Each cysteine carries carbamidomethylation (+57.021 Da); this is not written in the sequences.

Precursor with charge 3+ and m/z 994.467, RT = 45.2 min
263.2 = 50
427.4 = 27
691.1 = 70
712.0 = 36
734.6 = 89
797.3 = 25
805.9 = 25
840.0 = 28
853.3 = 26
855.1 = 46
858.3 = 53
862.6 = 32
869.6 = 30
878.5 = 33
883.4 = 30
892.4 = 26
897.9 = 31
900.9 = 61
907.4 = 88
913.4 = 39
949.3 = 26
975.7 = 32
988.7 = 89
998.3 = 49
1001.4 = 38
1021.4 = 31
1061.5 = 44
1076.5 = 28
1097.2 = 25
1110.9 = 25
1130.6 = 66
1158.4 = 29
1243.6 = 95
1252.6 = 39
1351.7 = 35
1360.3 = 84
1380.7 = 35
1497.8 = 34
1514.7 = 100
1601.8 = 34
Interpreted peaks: y2 +PF 263.2, y8 858.3, y11 +GDK 1158.4, y15 1514.7, y16 +S 1601.8, b10 1001.4, b11 +E 1130.6, b12 +L 1243.6, b13 +H 1380.7, b13++ 691.1, b14++ +S 734.6, b20++ 998.3, b22++ +KP 1110.9, b26+++ 883.4, b27++ +A 1360.3, b27+++ 907.4, b17-H2O++ or b17-NH3++ 853.3, parent-H2O+++ 988.7
Candidates, best first: {"VVGSRDNGTDELHSPSATGDKPPQDSAPF": "fairly high, 90%"}
Molecular formula: C125H193N37O48
Calculated monoisotopic mass: 2980.3799 Da
Explained intensity: 59%
Bond coverage: 11 of 28
Source protein: Tumor protein D54 isoform X9 (TPD52L2, A0A6J0V579)
Species: Pogona vitticeps
Neutral mass: 2980.379 Da

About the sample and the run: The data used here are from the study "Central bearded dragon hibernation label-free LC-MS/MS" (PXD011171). Species sampled: Pogona vitticeps. Digestion protease: trypsin. The measurements were made on Orbitrap Fusion Lumos. Fragment masses are of low resolution, good to about 0.5 m/z.